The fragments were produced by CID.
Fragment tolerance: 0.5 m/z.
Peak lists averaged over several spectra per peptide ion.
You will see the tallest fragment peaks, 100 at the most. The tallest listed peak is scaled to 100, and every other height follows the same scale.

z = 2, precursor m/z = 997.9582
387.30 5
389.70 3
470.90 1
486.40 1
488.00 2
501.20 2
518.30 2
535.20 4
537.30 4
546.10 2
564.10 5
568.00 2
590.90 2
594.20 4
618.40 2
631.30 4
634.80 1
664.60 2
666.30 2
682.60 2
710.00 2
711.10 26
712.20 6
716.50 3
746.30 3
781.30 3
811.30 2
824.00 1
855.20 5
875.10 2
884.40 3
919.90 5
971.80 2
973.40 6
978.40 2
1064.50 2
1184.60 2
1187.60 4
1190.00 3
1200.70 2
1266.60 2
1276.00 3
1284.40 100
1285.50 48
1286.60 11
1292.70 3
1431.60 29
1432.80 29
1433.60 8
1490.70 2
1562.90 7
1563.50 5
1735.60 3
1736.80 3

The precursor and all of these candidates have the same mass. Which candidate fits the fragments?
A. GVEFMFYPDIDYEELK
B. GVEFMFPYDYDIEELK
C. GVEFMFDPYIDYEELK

B, peptide GVEFMFPYDYDIEELK.

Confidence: 99%
Peaks accounted for:
y4-NH3	501.20
y4	518.30
b5-H2O	546.10
b5	564.10
y9 2+	594.20
y5	631.30
b6	711.10
b6 13C	712.20
y11 2+	716.50
y6	746.30
y14 2+	919.90
y9	1187.60
y10-H2O	1266.60
y10	1284.40
y10 13C	1285.50
y11	1431.60
b14	1735.60